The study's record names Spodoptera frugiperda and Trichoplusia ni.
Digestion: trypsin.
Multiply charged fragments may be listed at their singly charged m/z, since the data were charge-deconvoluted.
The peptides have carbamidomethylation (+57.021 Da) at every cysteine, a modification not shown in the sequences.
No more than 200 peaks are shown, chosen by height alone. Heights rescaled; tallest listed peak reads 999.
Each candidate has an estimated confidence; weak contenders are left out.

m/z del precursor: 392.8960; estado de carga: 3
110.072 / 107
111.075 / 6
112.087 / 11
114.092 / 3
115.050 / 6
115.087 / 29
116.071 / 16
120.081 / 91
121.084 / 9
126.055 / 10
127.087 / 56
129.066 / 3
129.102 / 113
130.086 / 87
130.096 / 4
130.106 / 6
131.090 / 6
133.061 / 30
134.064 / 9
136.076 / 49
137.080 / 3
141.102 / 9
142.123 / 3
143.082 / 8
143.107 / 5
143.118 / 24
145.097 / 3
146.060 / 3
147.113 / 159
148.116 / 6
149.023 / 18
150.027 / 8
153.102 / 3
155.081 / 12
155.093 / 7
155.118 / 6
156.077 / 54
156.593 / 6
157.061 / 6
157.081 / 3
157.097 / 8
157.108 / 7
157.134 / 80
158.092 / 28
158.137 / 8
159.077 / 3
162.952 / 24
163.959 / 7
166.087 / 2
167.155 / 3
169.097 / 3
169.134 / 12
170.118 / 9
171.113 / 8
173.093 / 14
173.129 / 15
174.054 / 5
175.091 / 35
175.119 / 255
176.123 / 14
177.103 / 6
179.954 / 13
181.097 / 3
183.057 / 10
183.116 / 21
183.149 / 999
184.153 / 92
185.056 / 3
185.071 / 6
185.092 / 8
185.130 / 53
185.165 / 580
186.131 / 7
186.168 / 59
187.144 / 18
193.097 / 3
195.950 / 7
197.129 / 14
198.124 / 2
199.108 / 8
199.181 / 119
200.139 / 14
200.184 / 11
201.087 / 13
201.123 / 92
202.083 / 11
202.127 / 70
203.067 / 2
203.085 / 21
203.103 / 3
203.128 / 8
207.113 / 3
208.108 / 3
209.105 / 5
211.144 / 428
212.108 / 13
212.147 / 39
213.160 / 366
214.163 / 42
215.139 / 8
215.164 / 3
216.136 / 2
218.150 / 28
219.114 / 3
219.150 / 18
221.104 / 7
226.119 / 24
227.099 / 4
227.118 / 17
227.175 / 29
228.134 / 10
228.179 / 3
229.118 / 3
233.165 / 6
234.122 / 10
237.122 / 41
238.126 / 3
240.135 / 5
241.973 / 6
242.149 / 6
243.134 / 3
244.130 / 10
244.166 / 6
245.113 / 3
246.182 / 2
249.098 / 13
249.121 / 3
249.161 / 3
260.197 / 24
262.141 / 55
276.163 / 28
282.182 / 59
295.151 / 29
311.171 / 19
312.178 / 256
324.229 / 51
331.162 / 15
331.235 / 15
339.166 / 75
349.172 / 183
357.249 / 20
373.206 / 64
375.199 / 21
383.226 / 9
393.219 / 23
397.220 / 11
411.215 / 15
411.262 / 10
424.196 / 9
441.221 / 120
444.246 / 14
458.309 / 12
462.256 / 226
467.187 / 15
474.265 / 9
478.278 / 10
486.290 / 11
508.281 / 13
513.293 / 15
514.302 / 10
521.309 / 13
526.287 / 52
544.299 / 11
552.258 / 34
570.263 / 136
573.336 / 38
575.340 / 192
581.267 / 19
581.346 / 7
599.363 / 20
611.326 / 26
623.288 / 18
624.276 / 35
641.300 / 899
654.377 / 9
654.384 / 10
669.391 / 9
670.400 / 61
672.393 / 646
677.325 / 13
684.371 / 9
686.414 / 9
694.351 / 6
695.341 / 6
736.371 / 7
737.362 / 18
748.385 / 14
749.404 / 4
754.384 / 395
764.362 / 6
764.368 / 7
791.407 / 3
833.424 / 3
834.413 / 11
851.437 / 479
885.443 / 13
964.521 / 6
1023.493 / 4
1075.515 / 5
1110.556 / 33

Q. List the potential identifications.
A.
  VLIPIAEEHR, probability 99%

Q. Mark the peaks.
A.
y1	175.119
y2	312.178
y2++	156.593
y3	441.221
y4	570.263
y5	641.300
y6	754.384
y7	851.437
y8	964.521
b2	213.160
y1-H2O	157.108
y1-NH3	158.092
y2-NH3	295.151
y3-NH3	424.196
y3-H2O++	212.108
y4-H2O	552.258
y5-H2O	623.288
y5-NH3	624.276
y6-H2O	736.371
y6-NH3	737.362
y7-H2O	833.424
y7-NH3	834.413
a2	185.165
internal-IA-CO	157.134
internal-AE-CO	173.093
internal-IP-CO	183.149
internal-IA	185.130
internal-LI-CO	199.181
internal-AE	201.087
internal-IP	211.144
internal-LI	227.175
internal-PIA	282.182
internal-LIP	324.229
internal-AEEH	467.187
internal-PIAEEH	677.325
immonium H	110.072
immonium R-NH3	112.087
immonium H isotope	111.075
internal-IA-CO isotope	158.137
y1 isotope	176.123
internal-IP-CO isotope	184.153
internal-IA isotope	186.131
a2 isotope	186.168
internal-LI-CO isotope	200.184
internal-IP isotope	212.147
b2 isotope	214.163
b2 2nd isotope	215.164
internal-LI isotope	228.179

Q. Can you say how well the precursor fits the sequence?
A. The error is -0.1 ppm, given a calculated m/z of 392.8960.

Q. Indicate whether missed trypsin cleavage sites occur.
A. Missed sites: 0.

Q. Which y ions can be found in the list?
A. y1, y2, y3, y4, y5, y6, y7 and y8.

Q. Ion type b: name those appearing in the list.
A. b2.